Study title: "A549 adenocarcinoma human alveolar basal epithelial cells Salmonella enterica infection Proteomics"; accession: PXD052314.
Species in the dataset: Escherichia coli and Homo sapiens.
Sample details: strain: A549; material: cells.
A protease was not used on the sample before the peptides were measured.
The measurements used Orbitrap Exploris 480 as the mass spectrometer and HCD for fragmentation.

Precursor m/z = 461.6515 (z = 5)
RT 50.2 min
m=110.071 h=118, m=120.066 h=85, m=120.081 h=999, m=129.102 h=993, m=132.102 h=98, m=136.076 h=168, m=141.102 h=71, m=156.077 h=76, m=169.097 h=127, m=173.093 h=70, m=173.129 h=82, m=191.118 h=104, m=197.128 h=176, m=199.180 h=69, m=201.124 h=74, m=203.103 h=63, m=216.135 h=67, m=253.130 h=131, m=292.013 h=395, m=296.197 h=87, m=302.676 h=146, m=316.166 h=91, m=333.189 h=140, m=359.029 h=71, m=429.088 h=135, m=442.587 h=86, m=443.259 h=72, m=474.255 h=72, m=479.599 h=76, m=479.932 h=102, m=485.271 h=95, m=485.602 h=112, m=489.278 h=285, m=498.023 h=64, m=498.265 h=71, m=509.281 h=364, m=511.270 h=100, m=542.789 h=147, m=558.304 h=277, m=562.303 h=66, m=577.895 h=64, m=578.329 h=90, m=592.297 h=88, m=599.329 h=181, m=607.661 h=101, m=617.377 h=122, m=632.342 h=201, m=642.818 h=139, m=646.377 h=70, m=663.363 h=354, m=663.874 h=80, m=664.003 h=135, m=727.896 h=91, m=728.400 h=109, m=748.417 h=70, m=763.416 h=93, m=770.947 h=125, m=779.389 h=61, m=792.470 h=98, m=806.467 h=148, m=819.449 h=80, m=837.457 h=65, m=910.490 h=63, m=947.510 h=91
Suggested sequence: TSKPAFFAEKLHQAMKGVGTR
Confidence: very strong
Chemical formula: C103H166N30O28S; Calculated monoisotopic mass: 2303.2209 Da; Explained intensity: 48%; Cleavages seen: 14 of 20; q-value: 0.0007; Protein match: Annexin A1 (ANXA1, P04083); Residues: 272-292; Taxon: Homo sapiens; Observed mass: 2303.221 Da
Fragment matches:
imm. H	110.071
imm. F	120.081
int(PA-28)	141.102
int(PA)	169.097
int(SK)	216.135
y3-17	316.166
y3	333.189
y12(3+)	442.587
y9(2+)	474.255
b5	485.271
y13(3+)	485.602
y5	489.278
y14(3+)	509.281
y10(2+)	542.789
y15(3+)	558.304
y11(2+)	599.329
y6	617.377
b6	632.342
y18(3+)	663.363
y13(2+)	727.896
y13(2+)+i	728.400
y7	748.417
y14(2+)	763.416
y8	819.449
y16(2+)	910.490
y9	947.510